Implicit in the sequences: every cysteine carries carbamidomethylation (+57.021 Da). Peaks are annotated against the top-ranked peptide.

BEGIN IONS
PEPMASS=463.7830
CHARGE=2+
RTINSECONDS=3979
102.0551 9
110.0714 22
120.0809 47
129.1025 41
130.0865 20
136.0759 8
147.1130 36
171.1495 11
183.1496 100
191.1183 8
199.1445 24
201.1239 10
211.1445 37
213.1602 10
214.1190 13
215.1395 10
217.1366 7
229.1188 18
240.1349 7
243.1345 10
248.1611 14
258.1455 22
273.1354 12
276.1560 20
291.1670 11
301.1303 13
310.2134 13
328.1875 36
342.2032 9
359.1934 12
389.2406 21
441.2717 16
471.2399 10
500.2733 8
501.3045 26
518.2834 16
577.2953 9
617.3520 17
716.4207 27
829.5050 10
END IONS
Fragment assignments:
  147.1130 y1 +K
  276.1560 y2 +E
  389.2406 y3 +I
  518.2834 y4 +E
  617.3520 y5 +V
  716.4207 y6 +V
  829.5050 y7 +I
  211.1445 b2 +PI
  310.2134 b3 +V
  129.1025 y1-H2O
  130.0865 y1-NH3
  258.1455 y2-H2O
  500.2733 y4-H2O
  183.1496 a2
  171.1495 internal VV-CO
  199.1445 internal VV
  201.1239 internal VE-CO
  213.1602 internal IV
  215.1395 internal EI-CO
  229.1188 internal VE
  243.1345 internal EI
  328.1875 internal VVE
  342.2032 internal VEI
  441.2717 internal IVVE
  102.0551 imm(E)
Potential peptides:
#1 PIVVEIEK | 0.99
Theoretical neutral mass: 925.5484 Da
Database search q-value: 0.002
Source protein: Multifunctional fusion protein (msrB, D5RDT2)
Protein's organism: Fusobacterium nucleatum
Observed mass: 925.551 Da
Order not fixed by the main ion series: none

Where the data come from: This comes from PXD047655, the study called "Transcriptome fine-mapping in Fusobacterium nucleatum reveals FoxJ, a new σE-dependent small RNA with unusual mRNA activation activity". The sample derives from Fusobacterium nucleatum subsp. nucleatum ATCC 23726. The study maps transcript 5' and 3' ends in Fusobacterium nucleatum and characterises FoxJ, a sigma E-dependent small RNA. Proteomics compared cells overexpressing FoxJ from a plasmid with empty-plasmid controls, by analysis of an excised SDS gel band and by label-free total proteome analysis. Recorded for this sample: strain: ATCC 23726; material: cells; genome: NZ_CP028109.1. For digestion, trypsin was used. The instrument in this experiment was Orbitrap Fusion; ions were fragmented by HCD.